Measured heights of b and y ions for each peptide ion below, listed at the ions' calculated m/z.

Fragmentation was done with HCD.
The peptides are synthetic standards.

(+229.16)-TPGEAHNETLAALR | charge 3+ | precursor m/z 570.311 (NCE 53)
175.119  48 <y1>
288.203  8 <y2>
331.218  100 <b1>
359.240  6 <y3>
411.719  4 <b6 2+>
428.271  1 <b2>
430.277  12 <y4>
468.740  4 <b7 2+>
485.292  30 <b3>
533.262  2 <b8 2+>
543.361  9 <y5>
614.335  71 <b4>
644.409  9 <y6>
685.372  25 <b5>
773.452  4 <y7>
887.495  6 <y8>

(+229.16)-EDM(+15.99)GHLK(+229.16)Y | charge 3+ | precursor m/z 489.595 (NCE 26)
182.081  11 <y1>
395.245  16 <y4 2+>
408.181  57 <b5 2+>
423.755  8 <y5 2+>
464.723  18 <b6 2+>
474.240  64 <b2>
497.273  15 <y6 2+>
539.339  100 <y2>
621.275  8 <b3>
652.423  87 <y3>
678.297  21 <b4>

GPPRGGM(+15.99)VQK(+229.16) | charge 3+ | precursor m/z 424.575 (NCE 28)
155.081  12 <b2>
252.671  2 <y2 2+>
335.160  9 <b7 2+>
376.276  34 <y1>
384.695  6 <b8 2+>
404.233  2 <y5 2+>
504.334  29 <y2>
510.795  2 <y7 2+>
559.321  100 <y8 2+>
603.403  6 <y3>
669.314  10 <b7>
768.382  5 <b8>

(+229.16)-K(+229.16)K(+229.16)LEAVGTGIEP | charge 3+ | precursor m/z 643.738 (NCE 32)
116.071  62 <y1>
245.113  5 <y2>
529.389  1 <b3 2+>
587.428  1 <b1>
593.910  6 <b4 2+>
629.429  7 <b5 2+>
678.963  16 <b6 2+>
707.473  9 <b7 2+>
757.997  14 <b8 2+>
786.508  100 <b9 2+>
843.050  53 <b10 2+>
907.571  61 <b11 2+>

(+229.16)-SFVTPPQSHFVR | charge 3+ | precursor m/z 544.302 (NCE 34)
175.119  14 <y1>
274.187  4 <y2>
279.661  6 <y4 2+>
317.202  10 <b1>
323.177  9 <y5 2+>
421.256  11 <y3>
435.733  39 <y7 2+>
464.271  57 <b2>
484.259  80 <y8 2+>
558.315  18 <y4>
563.339  80 <b3>
645.347  36 <y5>
664.387  100 <b4>
773.405  23 <y6>
870.458  97 <y7>
967.511  28 <y8>

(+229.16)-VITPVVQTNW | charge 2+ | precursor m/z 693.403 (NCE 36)
205.097  6 <y1>
319.140  7 <y2>
329.239  16 <b1>
420.188  2 <y3>
442.323  23 <b2>
543.370  58 <b3>
640.423  2 <b4>
739.492  100 <b5>
838.560  48 <b6>
966.619  13 <b7>
1067.666  2 <b8>
1181.709  1 <b9>

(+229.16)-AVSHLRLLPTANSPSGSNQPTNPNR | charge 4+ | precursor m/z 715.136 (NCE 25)
349.683  27 <y6 2+>
386.215  36 <y3>
501.638  18 <b12 3+>
530.649  18 <b13 3+>
560.364  18 <b8 2+>
634.803  45 <y12 2+>
678.043  18 <b18 3+>
694.932  18 <b11 2+>
698.358  100 <y6>
720.729  55 <b19 3+>
751.954  45 <b12 2+>
795.470  91 <b13 2+>
826.417  18 <y7>
887.512  18 <b15 2+>
916.023  9 <b16 2+>
940.460  18 <y8>
1016.560  18 <b18 2+>
1080.590  36 <b19 2+>
1268.598  9 <y12>

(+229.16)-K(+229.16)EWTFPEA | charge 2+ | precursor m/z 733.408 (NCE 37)
219.098  8 <y2>
316.150  67 <y3>
463.219  8 <y4>
502.302  100 <b4 2+>
575.837  43 <b5 2+>
587.428  16 <b1>
624.363  5 <b6 2+>
688.884  11 <b7 2+>
716.471  21 <b2>
902.550  15 <b3>
1003.598  20 <b4>
1150.666  8 <b5>

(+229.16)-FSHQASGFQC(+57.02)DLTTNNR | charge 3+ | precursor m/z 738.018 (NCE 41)
175.119  41 <y1>
289.162  8 <y2>
301.168  21 <b3 2+>
365.198  75 <b4 2+>
377.239  37 <b1>
400.716  25 <b5 2+>
403.205  7 <y3>
444.232  6 <b6 2+>
464.271  74 <b2>
472.743  14 <b7 2+>
504.252  18 <y4>
546.277  3 <b8 2+>
601.330  100 <b3>
605.300  31 <y5>
718.384  44 <y6>
729.388  23 <b4>
800.425  9 <b5>
833.411  19 <y7>
887.457  7 <b6>
944.479  6 <b7>
993.442  26 <y8>
1091.547  3 <b8>
1121.500  7 <y9>
1268.569  3 <y10>
1325.590  4 <y11>
1412.622  3 <y12>
1483.659  2 <y13>

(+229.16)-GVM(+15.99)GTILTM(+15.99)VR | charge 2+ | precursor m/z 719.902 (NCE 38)
175.119  100 <y1>
274.187  28 <y2>
287.192  61 <b1>
386.260  56 <b2>
421.223  11 <y3>
533.295  6 <b3>
691.365  22 <b5>
748.439  11 <y6>
804.449  22 <b6>
917.533  6 <b7>

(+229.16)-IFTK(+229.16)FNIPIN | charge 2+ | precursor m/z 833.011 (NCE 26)
246.145  2 <y2>
343.198  35 <y3>
343.254  7 <b1>
456.282  3 <y4>
490.323  2 <b2>
548.352  3 <b5 2+>
591.370  3 <b3>
605.373  18 <b6 2+>
661.915  100 <b7 2+>
710.442  5 <b8 2+>
766.984  47 <b9 2+>
948.628  2 <b4>
1095.697  1 <b5>
1209.740  3 <b6>
1322.824  14 <b7>